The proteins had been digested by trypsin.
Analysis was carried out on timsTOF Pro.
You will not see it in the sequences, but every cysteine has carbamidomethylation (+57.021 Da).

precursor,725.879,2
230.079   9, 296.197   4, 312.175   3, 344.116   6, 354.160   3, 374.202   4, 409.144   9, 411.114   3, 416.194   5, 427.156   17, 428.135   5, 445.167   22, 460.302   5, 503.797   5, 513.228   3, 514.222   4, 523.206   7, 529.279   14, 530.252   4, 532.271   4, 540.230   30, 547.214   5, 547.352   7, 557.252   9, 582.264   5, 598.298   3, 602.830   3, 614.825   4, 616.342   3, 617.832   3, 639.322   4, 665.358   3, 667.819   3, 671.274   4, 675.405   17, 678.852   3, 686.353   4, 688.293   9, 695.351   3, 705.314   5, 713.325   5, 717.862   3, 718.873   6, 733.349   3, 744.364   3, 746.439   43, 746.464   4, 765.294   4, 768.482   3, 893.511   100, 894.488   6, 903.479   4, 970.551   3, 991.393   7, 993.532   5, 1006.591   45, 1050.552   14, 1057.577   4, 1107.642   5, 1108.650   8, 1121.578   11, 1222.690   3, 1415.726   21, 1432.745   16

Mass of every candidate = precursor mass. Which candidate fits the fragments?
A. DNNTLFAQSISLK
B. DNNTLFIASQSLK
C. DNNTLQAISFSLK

Answer: A
Counting the matched b and y ions gives 11 for A, 9 for B and 7 for C.

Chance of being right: 99%
Matched peaks: y(5) = 547.352 | y(6) = 675.405 | y(7) = 746.439 | y(8) = 893.511 | y(9) = 1006.591 | y(9)^2 = 503.797 | y(10) = 1107.642 | b(2) = 230.079 | b(3) = 344.116 | b(4) = 445.167 | b(6) = 705.314 | y(11)-NH3^2 = 602.830 | b(4)-H2O = 427.156 | b(4)-NH3 = 428.135 | b(6)-NH3 = 688.293